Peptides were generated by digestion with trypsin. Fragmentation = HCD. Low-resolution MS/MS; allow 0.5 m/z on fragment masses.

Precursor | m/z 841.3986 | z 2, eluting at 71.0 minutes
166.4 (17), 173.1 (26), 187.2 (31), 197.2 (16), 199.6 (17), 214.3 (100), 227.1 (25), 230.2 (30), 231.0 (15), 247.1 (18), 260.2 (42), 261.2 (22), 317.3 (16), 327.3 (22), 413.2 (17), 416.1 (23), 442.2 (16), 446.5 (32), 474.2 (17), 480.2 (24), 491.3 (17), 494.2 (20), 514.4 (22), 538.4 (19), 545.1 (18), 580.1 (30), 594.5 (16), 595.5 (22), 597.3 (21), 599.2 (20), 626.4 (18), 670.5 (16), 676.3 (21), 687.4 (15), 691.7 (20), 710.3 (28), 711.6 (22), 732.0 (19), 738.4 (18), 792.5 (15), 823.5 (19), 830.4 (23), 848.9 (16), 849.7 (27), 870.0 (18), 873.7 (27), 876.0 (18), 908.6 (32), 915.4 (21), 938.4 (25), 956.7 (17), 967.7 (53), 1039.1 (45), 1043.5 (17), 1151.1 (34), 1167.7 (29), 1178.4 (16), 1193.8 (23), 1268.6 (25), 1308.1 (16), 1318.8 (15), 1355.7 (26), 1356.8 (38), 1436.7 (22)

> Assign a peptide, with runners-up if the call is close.
VNLSTEADNYEADLK
ID confidence: confident
Also possible: -

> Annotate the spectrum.
260.2 y2+ | 446.5 y4+ | 738.4 y6+ | 967.7 y8+ | 1167.7 y10+ | 1268.6 y11+ | 1355.7 y12+ | 214.3 b2+ | 327.3 b3+ | 830.4 b8+ | 197.2 b2-NH3+ | 626.4 b6-H2O+